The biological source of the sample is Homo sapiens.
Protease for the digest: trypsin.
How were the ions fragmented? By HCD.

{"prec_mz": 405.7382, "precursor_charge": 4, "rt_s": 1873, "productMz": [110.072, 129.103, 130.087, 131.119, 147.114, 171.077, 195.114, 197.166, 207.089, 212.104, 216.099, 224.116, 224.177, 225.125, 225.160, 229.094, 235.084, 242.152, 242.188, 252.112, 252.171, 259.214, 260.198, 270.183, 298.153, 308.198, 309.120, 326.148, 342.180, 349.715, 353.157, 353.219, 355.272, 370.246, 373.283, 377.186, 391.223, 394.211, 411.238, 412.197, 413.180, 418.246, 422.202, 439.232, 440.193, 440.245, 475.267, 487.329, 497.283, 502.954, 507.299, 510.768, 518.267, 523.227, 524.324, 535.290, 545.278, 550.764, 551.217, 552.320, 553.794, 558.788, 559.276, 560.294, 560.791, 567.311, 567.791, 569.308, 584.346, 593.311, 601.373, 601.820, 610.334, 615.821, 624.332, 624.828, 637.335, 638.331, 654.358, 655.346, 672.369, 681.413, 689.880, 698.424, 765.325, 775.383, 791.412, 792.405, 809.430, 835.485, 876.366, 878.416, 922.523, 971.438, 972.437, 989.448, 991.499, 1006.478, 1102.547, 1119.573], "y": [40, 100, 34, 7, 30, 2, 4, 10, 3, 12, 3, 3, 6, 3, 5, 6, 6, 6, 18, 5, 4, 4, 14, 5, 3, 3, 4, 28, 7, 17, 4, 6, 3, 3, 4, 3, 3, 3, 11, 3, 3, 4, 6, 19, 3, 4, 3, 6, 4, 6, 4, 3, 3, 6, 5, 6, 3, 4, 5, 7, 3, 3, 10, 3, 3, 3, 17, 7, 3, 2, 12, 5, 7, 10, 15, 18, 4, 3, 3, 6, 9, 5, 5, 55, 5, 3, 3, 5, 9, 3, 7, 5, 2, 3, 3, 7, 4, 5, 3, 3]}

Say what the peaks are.
y1 147.114
y2 260.198
y3 373.283
y4 487.329
y5 601.373
y6 698.424
y6++ 349.715
y7 835.485
y7++ 418.246
y8++ 475.267
y10++ 569.308
y12++ 689.880
y13+++ 502.954
b2 242.188
b3 355.272
b8 922.523
b10++ 567.311
b11++ 624.332
y1-H2O 129.103
y1-NH3 130.087
y5-NH3 584.346
y10-NH3++ 560.791
y11-NH3++ 624.828
b2-H2O 224.177
b2-NH3 225.160
b11-NH3++ 615.821
internal-PN 212.104
internal-QS 216.099
internal-NH-CO 224.116
internal-NN 229.094
internal-LQ 242.152
internal-NH 252.112
internal-PNN 326.148
internal-NNL 342.180
internal-TNH 353.157
internal-KLQ 370.246
internal-PNNL 439.232
internal-STNH 440.193
internal-PNNLL 552.320
imm H 110.072

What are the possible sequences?
1. IKLQSTNHPNNLLK (confidence 99%)

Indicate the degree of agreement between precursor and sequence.
That is an error of +5.1 ppm, since the calculated m/z is 405.7361.

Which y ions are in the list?
y1, y2, y3, y4, y5, y6, y7, y8, y10, y12 and y13.